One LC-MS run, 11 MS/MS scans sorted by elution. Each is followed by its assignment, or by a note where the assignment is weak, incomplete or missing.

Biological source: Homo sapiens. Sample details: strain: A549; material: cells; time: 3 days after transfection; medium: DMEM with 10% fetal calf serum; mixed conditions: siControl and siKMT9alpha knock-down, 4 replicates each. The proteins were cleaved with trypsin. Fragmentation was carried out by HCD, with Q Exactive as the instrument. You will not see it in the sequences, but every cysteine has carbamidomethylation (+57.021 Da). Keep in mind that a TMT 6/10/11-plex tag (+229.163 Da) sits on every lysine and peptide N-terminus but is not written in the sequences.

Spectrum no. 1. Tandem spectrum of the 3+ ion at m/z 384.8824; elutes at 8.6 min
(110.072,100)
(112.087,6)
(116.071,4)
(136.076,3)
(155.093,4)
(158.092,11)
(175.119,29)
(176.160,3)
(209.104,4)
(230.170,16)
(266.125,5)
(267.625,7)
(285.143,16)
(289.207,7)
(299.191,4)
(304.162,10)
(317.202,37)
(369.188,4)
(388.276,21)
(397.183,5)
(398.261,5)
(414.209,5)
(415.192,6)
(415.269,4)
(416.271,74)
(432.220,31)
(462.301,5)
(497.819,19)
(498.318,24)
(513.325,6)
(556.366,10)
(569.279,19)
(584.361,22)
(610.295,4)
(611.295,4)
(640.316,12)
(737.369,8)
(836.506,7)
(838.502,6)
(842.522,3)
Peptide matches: none found
Measured neutral mass: 1151.625 Da

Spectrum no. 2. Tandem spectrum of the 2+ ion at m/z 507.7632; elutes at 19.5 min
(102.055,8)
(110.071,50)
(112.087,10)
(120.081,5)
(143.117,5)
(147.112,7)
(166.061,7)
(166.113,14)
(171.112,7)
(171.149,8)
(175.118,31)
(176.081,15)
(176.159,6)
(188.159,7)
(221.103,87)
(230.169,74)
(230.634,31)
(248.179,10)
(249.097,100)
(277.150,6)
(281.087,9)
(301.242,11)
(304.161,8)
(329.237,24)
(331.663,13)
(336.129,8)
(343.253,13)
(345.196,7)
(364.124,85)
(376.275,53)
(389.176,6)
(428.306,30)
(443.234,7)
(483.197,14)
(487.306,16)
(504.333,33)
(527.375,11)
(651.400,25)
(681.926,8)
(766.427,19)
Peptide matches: unassigned
Measured neutral mass: 1013.512 Da

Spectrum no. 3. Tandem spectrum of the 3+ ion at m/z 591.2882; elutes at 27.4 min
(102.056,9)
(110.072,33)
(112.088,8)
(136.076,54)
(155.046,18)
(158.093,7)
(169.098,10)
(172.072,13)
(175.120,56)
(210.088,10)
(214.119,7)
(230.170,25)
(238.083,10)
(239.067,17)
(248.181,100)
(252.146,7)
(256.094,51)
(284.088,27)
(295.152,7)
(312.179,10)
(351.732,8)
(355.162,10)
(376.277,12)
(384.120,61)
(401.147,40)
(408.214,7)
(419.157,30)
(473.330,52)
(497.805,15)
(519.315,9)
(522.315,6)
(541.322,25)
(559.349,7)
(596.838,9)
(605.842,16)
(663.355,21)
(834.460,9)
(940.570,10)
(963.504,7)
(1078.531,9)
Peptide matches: unknown
Measured neutral mass: 1770.843 Da

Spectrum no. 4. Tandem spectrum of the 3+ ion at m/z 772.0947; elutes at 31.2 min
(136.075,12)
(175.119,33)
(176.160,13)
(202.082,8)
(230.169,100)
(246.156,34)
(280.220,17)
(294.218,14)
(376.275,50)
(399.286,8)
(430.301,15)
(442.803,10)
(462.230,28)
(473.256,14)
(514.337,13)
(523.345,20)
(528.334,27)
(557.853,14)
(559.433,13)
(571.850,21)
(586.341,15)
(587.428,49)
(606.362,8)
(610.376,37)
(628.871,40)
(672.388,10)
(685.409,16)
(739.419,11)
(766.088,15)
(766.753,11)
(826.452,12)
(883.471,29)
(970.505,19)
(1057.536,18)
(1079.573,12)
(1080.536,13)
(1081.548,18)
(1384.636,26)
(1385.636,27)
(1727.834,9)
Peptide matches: unidentified
Measured neutral mass: 2313.262 Da

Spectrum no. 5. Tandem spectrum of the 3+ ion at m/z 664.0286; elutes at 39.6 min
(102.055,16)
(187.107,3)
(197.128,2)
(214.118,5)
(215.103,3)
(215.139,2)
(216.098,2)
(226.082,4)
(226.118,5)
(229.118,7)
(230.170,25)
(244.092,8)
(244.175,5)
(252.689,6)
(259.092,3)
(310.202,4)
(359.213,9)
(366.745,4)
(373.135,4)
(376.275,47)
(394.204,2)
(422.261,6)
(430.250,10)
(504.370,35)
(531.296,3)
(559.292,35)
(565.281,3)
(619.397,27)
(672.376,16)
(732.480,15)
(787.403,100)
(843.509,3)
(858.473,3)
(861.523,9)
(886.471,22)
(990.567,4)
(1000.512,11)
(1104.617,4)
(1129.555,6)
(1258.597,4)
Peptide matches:
1) MPEWIGGESELRK (35%)
Measured neutral mass: 1989.064 Da
Fragment assignments:
(102.055,16) Imm-E
(187.107,3) ?
(197.128,2) ?
(214.118,5) ?
(215.103,3) ?
(215.139,2) ?
(216.098,2) ?
(226.082,4) internal GGE-H2O
(226.118,5) ?
(229.118,7) ?
(230.170,25) whole tag
(244.092,8) internal GGE
(244.175,5) ?
(252.689,6) ?
(259.092,3) ?
(310.202,4) ?
(359.213,9) ?
(366.745,4) ?
(373.135,4) ?
(376.275,47) y1
(394.204,2) ?
(422.261,6) y5-H2O^2+
(430.250,10) ?
(504.370,35) ?
(531.296,3) ?
(559.292,35) ?
(565.281,3) ?
(619.397,27) ?
(672.376,16) ?
(732.480,15) ?
(787.403,100) ?
(843.509,3) ?
(858.473,3) a5
(861.523,9) y5
(886.471,22) b5
(990.567,4) y6
(1000.512,11) b7
(1104.617,4) y8
(1129.555,6) b8
(1258.597,4) ?

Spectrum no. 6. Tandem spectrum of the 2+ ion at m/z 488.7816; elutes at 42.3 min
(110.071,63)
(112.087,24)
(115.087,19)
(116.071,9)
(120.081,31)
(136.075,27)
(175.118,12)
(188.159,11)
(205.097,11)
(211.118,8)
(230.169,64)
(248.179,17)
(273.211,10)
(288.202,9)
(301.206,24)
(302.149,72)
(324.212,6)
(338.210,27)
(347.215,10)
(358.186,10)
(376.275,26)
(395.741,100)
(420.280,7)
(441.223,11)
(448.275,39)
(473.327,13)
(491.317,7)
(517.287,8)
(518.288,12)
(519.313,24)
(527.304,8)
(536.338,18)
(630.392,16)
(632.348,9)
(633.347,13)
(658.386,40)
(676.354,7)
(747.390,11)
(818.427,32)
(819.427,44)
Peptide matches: not identified
Measured neutral mass: 975.549 Da

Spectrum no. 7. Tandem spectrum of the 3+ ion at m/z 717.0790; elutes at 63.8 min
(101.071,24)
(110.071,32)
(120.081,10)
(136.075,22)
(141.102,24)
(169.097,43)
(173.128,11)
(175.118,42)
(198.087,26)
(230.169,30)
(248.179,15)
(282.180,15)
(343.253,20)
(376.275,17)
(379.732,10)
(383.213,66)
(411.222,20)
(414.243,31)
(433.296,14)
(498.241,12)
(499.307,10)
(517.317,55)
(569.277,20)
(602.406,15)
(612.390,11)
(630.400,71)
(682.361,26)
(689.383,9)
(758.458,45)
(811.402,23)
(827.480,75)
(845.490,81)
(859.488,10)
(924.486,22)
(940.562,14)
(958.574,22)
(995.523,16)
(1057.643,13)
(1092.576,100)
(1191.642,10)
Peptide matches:
1) CISVIGYQPQDLLGK (35%)
Measured neutral mass: 2148.215 Da
Fragment assignments:
(101.071,24) Imm-Q
(110.071,32) ?
(120.081,10) ?
(136.075,22) Imm-Y
(141.102,24) ?
(169.097,43) ?
(173.128,11) ?
(175.118,42) ?
(198.087,26) ?
(230.169,30) whole tag
(248.179,15) ?
(282.180,15) ?
(343.253,20) ?
(376.275,17) y1
(379.732,10) ?
(383.213,66) ?
(411.222,20) ?
(414.243,31) ?
(433.296,14) y2
(498.241,12) ?
(499.307,10) ?
(517.317,55) ?
(569.277,20) ?
(602.406,15) ?
(612.390,11) ?
(630.400,71) ?
(682.361,26) ?
(689.383,9) b4
(758.458,45) ?
(811.402,23) ?
(827.480,75) ?
(845.490,81) ?
(859.488,10) b6
(924.486,22) ?
(940.562,14) ?
(958.574,22) ?
(995.523,16) ?
(1057.643,13) ?
(1092.576,100) ?
(1191.642,10) ?

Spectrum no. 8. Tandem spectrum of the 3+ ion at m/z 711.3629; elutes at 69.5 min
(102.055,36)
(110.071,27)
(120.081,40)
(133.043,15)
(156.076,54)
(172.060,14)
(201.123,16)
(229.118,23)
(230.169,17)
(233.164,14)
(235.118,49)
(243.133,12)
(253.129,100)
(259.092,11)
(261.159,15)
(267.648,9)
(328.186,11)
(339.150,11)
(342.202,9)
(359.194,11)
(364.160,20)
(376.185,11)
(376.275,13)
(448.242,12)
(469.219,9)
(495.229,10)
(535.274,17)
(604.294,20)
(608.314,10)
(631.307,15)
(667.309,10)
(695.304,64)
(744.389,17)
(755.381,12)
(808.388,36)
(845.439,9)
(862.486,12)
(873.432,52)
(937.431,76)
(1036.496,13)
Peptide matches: no reliable match
Measured neutral mass: 2131.067 Da

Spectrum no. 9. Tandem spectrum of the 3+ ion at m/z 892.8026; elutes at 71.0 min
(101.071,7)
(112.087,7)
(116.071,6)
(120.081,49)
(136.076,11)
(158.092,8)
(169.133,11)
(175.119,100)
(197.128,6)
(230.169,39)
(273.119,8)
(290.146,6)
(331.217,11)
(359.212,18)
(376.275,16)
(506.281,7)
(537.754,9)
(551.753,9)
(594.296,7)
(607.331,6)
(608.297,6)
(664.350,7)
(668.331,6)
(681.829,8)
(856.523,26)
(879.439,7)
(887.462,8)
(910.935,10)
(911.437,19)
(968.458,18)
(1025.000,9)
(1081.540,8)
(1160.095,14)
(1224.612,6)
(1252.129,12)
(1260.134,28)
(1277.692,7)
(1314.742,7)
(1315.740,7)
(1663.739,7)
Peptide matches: no confident match
Measured neutral mass: 2675.386 Da

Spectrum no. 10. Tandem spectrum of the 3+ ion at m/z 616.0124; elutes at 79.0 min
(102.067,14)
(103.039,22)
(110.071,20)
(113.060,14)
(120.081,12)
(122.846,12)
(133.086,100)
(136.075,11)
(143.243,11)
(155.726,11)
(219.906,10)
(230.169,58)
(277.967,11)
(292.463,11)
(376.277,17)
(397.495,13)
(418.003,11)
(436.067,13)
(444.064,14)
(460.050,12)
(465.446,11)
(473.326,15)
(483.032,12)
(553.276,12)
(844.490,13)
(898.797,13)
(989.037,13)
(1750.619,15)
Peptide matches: no reliable match
Measured neutral mass: 1845.015 Da

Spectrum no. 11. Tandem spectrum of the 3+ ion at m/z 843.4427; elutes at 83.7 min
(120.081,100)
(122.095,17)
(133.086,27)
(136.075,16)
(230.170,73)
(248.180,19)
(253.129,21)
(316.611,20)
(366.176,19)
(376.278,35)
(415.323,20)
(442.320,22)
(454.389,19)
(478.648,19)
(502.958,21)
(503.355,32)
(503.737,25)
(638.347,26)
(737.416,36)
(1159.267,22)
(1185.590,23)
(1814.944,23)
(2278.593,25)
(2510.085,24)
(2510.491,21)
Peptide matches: unidentified
Measured neutral mass: 2527.306 Da